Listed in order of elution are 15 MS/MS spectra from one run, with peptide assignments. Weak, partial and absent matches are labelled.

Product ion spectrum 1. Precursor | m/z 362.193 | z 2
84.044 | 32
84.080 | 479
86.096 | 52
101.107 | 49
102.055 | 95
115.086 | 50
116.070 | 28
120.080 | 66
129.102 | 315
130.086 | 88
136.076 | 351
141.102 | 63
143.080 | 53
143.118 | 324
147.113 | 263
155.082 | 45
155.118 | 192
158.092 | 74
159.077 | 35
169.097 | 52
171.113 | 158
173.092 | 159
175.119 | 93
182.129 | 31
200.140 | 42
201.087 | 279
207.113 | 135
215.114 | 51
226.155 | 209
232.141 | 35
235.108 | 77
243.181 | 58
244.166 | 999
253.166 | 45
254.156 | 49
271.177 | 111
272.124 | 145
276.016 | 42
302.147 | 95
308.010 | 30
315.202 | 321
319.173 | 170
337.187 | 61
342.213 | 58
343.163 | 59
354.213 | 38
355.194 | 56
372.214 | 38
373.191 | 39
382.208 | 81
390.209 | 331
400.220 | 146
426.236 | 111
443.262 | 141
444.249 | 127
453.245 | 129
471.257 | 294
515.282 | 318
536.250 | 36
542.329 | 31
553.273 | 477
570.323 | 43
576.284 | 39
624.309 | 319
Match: VAYASGR
Confidence: 98%
Annotated peaks:
175.119	y1 +R
232.141	y2 +G
319.173	y3 +S
390.209	y4 +A
553.273	y5 +Y
624.309	y6 +A
171.113	b2 +VA
158.092	y1-NH3
215.114	y2-NH3
302.147	y3-NH3
536.250	y5-NH3
143.118	a2
136.076	imm. Y

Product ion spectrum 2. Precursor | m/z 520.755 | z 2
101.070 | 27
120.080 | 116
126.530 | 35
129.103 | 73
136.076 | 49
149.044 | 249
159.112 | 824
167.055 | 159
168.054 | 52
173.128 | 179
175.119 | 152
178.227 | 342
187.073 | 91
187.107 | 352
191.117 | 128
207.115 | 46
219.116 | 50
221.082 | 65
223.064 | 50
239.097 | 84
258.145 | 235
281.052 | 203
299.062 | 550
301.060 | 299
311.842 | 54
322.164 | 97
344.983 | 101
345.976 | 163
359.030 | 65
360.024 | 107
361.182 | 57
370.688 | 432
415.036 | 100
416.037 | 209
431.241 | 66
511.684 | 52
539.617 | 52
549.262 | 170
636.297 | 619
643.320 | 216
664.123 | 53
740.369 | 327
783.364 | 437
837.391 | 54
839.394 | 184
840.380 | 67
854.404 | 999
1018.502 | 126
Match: SVAFSSTADR
Confidence: 95%
Annotated peaks:
175.119	y1 +R
361.182	y3 +AD
549.262	y5 +ST
636.297	y6 +S
783.364	y7 +F
854.404	y8 +A
187.107	b2 +SV
258.145	b3 +A
159.112	a2
187.073	internal AD
120.080	imm. F

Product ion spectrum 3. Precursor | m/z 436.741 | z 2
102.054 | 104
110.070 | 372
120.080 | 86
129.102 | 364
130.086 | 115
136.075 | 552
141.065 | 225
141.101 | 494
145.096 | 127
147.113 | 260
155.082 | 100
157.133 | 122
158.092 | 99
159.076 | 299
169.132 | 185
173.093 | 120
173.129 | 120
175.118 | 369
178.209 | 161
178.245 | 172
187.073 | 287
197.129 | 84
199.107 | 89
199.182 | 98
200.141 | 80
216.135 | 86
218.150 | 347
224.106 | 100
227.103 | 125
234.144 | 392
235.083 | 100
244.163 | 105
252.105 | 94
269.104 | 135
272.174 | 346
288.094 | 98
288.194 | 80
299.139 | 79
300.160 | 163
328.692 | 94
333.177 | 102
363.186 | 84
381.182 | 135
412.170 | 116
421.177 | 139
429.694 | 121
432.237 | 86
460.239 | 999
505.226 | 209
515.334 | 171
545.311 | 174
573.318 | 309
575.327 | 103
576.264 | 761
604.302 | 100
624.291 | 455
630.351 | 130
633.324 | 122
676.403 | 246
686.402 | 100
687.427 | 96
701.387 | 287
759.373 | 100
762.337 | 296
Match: GEILPESK
Confidence: 95%
Annotated peaks:
147.113	y1 +K
234.144	y2 +S
363.186	y3 +E
460.239	y4 +P
573.318	y5 +L
686.402	y6 +I
187.073	b2 +GE
300.160	b3 +I
129.102	y1-H2O
130.086	y1-NH3
216.135	y2-H2O
159.076	a2
102.054	imm. E

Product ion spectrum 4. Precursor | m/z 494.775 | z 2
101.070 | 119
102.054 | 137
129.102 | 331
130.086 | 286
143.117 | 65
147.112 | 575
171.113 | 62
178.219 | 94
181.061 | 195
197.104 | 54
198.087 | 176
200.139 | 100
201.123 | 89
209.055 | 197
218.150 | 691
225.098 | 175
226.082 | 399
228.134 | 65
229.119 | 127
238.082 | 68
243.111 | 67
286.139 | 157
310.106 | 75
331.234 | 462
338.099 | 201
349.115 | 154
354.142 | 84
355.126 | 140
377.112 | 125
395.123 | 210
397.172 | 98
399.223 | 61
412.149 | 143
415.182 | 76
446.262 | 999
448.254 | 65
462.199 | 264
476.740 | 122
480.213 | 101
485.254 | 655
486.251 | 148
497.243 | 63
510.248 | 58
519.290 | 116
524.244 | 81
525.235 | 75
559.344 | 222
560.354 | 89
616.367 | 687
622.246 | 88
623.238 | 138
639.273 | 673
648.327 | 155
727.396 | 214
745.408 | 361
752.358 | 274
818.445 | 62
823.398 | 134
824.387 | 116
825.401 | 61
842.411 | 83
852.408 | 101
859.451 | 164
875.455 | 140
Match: LRAETAEAK
Confidence: 35%
Competing matches: LGGLEATATR (30%)
Another sequence also explains some of the peaks.
Annotated peaks under the best match:
147.112	y1 +K
218.150	y2 +A
648.327	y6
875.455	y8 +RA
129.102	y1-H2O
130.086	y1-NH3
200.139	y2-H2O
201.123	y2-NH3
825.401	b8-NH3
102.054	imm. E
Further peaks fit a co-eluting peptide: QNEGIDLAK, charge 2, m/z 494.26; its peaks: b2 243.111, y3 331.234, y4 446.262, y5 559.344, y6 616.367, y7 745.408, y8 859.451

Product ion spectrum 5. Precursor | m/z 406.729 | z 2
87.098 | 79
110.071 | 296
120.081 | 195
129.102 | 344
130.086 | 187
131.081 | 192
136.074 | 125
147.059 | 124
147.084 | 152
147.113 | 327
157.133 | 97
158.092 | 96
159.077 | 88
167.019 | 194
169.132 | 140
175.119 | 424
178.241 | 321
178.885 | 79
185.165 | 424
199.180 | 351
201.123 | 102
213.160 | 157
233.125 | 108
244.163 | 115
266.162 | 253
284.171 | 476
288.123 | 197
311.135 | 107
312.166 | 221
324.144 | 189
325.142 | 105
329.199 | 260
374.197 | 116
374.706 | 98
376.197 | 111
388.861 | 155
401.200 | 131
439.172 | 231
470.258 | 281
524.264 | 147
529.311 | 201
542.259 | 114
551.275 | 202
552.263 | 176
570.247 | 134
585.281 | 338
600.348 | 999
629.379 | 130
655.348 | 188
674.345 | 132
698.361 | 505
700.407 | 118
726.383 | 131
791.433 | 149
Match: no peptide assigned

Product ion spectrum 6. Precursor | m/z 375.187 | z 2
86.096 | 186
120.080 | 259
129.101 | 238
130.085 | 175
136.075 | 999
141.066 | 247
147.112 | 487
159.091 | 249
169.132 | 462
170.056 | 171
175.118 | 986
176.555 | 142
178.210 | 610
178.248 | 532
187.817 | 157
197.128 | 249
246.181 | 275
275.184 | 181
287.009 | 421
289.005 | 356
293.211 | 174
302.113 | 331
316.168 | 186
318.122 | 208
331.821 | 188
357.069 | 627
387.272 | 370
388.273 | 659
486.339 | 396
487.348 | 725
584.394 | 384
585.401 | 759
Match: unknown

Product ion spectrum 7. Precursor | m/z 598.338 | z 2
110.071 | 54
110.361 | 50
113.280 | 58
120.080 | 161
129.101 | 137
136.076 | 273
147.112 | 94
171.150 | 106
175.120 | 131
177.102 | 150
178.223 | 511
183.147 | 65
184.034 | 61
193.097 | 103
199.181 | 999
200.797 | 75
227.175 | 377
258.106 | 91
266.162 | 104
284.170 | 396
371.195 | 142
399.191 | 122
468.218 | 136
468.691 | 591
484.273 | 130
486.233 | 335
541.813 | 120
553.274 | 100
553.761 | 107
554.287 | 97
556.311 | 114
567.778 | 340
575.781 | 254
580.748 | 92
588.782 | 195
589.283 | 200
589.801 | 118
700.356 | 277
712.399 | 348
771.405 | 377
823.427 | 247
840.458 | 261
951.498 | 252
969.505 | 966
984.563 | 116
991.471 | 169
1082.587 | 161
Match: IIEQLLSDHK
Confidence: 99%
Annotated peaks:
147.112	y1 +K
284.170	y2 +H
399.191	y3 +D
486.233	y4 +S
712.399	y6 +LL
840.458	y7 +Q
969.505	y8 +E
1082.587	y9 +I
227.175	b2 +II
484.273	b4 +EQ
129.101	y1-H2O
266.162	y2-H2O
468.218	y4-H2O
823.427	y7-NH3
951.498	y8-H2O
199.181	a2
258.106	internal EQ
371.195	internal IEQ
110.071	imm. H

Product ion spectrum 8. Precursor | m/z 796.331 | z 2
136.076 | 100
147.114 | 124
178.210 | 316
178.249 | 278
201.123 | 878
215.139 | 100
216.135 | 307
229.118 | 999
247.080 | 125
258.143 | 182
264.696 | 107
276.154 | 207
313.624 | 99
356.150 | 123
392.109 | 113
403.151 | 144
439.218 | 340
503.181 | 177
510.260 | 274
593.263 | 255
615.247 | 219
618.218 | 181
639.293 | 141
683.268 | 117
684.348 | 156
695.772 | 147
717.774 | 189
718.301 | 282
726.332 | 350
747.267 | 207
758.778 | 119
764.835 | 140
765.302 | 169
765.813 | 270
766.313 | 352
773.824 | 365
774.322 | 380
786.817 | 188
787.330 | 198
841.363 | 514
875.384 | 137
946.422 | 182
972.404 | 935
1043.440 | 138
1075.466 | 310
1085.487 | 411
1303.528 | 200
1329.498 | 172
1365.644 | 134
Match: unknown
Several fragments fit a peptide of similar m/z: VELSKPEEM[Oxidation]DELMDSEAYEK, charge 3, m/z 796.69; its peaks: y1 147.114, b2 229.118, y2 276.154, y3 439.218, y6 726.332, y7 841.363, y8 972.404, y9 1085.487

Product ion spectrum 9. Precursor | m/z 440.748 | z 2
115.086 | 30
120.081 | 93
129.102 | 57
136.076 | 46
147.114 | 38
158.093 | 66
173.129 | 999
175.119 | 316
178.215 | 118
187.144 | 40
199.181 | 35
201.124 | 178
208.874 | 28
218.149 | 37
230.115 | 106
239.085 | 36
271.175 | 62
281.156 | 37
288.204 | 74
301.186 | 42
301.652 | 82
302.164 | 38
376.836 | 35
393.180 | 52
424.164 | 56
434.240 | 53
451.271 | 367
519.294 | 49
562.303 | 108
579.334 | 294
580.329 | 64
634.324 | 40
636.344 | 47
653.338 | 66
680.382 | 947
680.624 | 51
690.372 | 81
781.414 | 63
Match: SLTQYLR
Confidence: 90%
Annotated peaks:
175.119	y1 +R
288.204	y2 +L
451.271	y3 +Y
579.334	y4 +Q
680.382	y5 +T
201.124	b2 +SL
158.093	y1-NH3
271.175	y2-NH3
434.240	y3-NH3
562.303	y4-NH3
173.129	a2
230.115	internal TQ
393.180	internal TQY
136.076	imm. Y

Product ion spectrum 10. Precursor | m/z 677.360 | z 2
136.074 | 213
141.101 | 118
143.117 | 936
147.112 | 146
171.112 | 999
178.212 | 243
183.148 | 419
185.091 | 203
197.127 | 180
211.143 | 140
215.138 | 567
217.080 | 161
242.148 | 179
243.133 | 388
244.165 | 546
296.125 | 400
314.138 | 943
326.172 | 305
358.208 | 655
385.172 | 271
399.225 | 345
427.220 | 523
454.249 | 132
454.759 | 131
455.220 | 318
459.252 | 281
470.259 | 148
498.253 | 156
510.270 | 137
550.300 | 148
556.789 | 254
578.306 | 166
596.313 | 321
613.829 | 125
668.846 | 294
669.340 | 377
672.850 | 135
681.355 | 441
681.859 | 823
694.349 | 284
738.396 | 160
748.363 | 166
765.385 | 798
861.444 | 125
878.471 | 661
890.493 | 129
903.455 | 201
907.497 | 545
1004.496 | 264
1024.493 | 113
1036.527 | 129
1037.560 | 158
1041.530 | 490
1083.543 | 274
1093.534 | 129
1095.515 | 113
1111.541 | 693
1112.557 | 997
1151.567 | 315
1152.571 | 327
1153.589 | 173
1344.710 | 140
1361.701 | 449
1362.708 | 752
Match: no confident match

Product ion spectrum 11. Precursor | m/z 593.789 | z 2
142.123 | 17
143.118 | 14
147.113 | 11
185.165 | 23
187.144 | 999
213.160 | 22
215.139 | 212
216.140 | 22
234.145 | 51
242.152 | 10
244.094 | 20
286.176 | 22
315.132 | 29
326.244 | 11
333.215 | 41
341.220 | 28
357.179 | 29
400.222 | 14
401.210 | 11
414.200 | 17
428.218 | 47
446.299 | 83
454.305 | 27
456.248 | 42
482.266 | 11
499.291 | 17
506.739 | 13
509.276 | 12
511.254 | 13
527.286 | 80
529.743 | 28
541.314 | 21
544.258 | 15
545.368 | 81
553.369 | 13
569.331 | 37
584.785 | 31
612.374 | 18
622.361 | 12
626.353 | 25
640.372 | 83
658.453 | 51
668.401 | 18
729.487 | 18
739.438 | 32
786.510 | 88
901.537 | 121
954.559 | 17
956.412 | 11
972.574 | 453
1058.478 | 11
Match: no reliable match

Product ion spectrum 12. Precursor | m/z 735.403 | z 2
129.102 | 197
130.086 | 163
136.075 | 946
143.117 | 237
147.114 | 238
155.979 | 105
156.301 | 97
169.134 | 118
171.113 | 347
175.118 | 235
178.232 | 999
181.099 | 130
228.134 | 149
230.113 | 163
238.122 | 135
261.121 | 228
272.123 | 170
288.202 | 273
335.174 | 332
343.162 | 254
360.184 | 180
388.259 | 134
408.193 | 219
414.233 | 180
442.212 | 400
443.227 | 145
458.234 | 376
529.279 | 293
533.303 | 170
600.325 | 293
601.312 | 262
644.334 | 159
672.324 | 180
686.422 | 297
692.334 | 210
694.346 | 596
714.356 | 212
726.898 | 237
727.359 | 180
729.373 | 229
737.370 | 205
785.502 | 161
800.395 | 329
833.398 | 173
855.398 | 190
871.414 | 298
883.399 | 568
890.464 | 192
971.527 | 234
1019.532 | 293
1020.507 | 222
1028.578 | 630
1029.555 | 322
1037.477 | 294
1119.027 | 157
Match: AVGDVGGEVGGLAAAVK
Confidence: 95%
Annotated peaks:
147.114	y1 +K
388.259	y4 +AAV
686.422	y8
785.502	y9 +V
1028.578	y12 +GGE
171.113	b2 +AV
228.134	b3 +G
343.162	b4 +D
129.102	y1-H2O
130.086	y1-NH3
143.117	a2
726.898	parent-NH3(2+)

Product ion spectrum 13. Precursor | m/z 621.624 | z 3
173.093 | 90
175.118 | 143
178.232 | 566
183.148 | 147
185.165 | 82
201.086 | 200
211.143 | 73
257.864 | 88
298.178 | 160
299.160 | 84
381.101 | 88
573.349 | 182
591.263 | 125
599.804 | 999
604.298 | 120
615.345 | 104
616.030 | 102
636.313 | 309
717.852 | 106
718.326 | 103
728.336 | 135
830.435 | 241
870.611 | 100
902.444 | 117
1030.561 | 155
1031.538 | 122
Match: unassigned

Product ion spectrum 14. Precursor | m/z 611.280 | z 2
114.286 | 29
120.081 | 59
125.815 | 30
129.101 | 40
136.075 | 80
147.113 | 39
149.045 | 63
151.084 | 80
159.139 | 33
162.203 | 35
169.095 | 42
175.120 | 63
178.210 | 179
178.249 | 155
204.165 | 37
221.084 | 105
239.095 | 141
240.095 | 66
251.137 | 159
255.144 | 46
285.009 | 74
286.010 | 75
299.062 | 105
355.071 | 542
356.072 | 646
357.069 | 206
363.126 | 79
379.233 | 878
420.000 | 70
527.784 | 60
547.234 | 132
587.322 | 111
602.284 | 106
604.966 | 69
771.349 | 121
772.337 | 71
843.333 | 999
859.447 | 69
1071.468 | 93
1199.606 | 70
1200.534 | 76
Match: unassigned

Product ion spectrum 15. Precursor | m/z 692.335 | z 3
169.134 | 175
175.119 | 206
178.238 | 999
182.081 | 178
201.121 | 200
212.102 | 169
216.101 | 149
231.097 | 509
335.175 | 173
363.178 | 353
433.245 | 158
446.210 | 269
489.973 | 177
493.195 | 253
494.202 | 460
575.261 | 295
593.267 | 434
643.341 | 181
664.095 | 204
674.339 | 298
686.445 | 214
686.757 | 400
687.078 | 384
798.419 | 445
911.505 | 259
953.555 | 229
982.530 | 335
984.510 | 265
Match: no peptide assigned

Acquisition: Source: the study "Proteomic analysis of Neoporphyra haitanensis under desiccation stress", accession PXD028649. The sample derives from Pyropia haitanensis. Freeze-dried thalli lysed in SDT buffer, acetone-precipitated, trypsin-digested, desalted; peptides fractionated and analysed by nano-LC (Easy-nLC 1200, PepMap C18) MS/MS on an Orbitrap Fusion Lumos; label-free quantification. Conditions of this sample: material: thalli; treatment: desiccation to 5% relative water content. The proteins were cleaved with trypsin. The spectra come from Orbitrap Fusion Lumos, and fragmentation was by HCD.